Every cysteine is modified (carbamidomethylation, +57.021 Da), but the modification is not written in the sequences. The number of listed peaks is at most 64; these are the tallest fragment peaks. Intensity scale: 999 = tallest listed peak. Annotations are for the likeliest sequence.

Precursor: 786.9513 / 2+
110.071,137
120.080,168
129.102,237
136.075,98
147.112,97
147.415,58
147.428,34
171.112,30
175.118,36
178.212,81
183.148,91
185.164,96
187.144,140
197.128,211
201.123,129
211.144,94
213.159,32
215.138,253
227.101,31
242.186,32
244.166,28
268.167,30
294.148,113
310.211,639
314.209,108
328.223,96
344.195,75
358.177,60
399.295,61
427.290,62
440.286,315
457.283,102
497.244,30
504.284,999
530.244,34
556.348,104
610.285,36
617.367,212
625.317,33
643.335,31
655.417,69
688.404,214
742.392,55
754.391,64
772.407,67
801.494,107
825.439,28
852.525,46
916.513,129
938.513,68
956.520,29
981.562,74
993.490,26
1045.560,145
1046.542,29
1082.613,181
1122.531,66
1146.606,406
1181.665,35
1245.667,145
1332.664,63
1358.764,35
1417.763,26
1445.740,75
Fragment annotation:
147.112: y1 +K
294.148: y2 +M(ox)
504.284: y4 +PL
617.367: y5 +L
688.404: y6 +A
801.494: y7 +I
916.513: y8 +D
1045.560: y9 +E
1146.606: y10 +T
1245.667: y11 +V
1358.764: y12 +L
215.138: b2 +IT
328.223: b3 +L
427.290: b4 +V
772.407: b7 +TED
956.520: b9 +IA
129.102: y1-H2O
440.286: y4-CH4SO
852.525: y8-CH4SO
981.562: y9-CH4SO
1082.613: y10-CH4SO
1181.665: y11-CH4SO
197.128: b2-H2O
310.211: b3-H2O
754.391: b7-H2O
938.513: b9-H2O
187.144: a2
399.295: a4
183.148: int. LP-CO
185.164: int. LV-CO
201.123: int. VT
211.144: int. LP
213.159: int. LV
314.209: int. TLV
358.177: int. PLM(ox)
Candidate: ITLVTEDIALPLM(ox)K
How sure: very strong
Could also be: none close
Share of listed intensity explained: 78%; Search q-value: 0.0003; Peptide ends: one end was not made by the enzyme; Order taken from the database: I1-T2, P11-L12

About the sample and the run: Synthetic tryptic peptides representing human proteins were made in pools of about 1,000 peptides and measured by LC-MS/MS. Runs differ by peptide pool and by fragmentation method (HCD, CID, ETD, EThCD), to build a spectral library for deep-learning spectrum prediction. Sample details: run type: standard; material: synthetic tryptic peptide pool. Spectra were acquired by HCD fragmentation; the instrument was Orbitrap Fusion ETD. Material: synthetic peptides.